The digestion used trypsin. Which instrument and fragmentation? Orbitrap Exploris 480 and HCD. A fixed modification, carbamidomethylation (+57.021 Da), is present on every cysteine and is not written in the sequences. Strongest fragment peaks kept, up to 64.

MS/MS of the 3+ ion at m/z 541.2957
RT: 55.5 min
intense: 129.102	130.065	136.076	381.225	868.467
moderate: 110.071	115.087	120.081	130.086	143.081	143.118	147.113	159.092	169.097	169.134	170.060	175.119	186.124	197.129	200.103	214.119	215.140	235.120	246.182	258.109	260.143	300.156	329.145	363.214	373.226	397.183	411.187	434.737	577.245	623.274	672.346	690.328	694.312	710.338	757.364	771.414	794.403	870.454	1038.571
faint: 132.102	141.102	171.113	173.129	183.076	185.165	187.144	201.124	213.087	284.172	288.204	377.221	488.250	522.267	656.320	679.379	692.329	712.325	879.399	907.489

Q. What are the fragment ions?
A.
147.11 → y1
284.17 → y2
381.23 → y3
672.35 → y5
771.41 → y6
868.47 → y7
434.74 → y7²⁺
1038.57 → y9
143.08 → b2
214.12 → b3
129.10 → y1-H2O
130.09 → y1-NH3
363.21 → y3-H2O
115.09 → a2
186.12 → a3
143.12 → int. LG-CO
169.13 → int. PV-CO
171.11 → int. LG
197.13 → int. PV
200.10 → int. AQ
235.12 → int. PH
258.11 → int. QE
300.16 → int. ELG
329.15 → int. AQE
488.25 → int. PVYQ
110.07 → Imm-H
136.08 → Imm-Y

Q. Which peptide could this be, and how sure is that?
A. AAAQELGLPVYQPHK
How sure: very strong

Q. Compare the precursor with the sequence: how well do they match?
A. Calculated m/z 541.2947 implies an error of +1.8 ppm.

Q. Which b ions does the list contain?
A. b2 and b3.

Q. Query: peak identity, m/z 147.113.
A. The peak at m/z 147.113 belongs to y1, i.e. the last residue (K), charge 1+.